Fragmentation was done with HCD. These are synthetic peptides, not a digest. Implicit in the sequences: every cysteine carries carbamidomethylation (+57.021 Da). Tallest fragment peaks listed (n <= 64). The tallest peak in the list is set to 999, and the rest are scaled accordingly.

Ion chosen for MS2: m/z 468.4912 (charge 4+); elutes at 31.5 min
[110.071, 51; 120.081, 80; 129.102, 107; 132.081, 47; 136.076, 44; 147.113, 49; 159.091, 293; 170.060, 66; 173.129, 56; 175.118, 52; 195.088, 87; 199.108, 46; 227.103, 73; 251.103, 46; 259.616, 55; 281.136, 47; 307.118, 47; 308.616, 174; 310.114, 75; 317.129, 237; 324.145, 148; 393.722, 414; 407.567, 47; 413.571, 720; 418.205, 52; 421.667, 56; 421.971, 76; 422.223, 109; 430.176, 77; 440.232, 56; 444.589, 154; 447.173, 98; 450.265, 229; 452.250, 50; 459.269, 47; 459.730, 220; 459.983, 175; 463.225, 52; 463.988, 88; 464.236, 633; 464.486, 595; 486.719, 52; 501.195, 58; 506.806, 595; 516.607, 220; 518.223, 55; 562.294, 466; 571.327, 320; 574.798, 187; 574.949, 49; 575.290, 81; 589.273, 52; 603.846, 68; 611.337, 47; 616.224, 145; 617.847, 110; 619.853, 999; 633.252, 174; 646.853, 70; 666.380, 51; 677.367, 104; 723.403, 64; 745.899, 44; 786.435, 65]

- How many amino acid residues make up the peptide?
  It has 15 residues.

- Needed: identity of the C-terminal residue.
  It is arginine (R).

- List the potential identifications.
  WHGHDPELLPAWRTR
Reliability: 0.99

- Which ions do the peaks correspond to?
  imm(H): 110.07
imm(W): 159.09
y1: 175.12
internal-HG: 195.09
internal-PE-CO: 199.11
internal-PE: 227.10
b4(2+): 259.62
internal-GHD: 310.11
b5(2+): 317.13
b2: 324.15
y6(2+): 393.72
y10(3+): 413.57
y14(4+): 421.97
y14(4+) isotope: 422.22
b7(2+): 430.18
internal-HGHD: 447.17
y7(2+): 450.27
prec-H2O(4+): 463.99
prec-NH3(4+): 464.24
prec-NH3(4+) isotope: 464.49
b8(2+): 486.72
y8(2+): 506.81
y13(3+): 516.61
b4: 518.22
y14(3+): 562.29
y9(2+): 571.33
y10-NH3(2+): 611.34
y10(2+): 619.85
b5: 633.25
y11(2+): 677.37
y12(2+): 745.90
y6: 786.44